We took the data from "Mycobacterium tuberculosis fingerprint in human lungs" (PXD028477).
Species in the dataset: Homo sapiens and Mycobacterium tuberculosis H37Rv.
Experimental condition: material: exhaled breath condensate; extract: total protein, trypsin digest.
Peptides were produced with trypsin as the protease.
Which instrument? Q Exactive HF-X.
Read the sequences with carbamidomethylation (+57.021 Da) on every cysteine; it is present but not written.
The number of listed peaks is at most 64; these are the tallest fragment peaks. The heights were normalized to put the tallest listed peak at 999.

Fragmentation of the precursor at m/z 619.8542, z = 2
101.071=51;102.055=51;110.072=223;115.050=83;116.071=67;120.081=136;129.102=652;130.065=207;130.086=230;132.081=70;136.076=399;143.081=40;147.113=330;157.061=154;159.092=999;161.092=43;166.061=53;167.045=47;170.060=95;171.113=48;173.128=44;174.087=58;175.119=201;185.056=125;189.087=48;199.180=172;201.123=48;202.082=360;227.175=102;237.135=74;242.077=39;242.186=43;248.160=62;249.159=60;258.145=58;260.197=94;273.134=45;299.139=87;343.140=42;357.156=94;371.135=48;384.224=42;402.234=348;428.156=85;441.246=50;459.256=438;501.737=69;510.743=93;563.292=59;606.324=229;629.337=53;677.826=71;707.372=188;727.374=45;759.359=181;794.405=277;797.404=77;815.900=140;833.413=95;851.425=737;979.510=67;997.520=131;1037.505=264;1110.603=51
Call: unknown
Precursor neutral mass: 1237.694 Da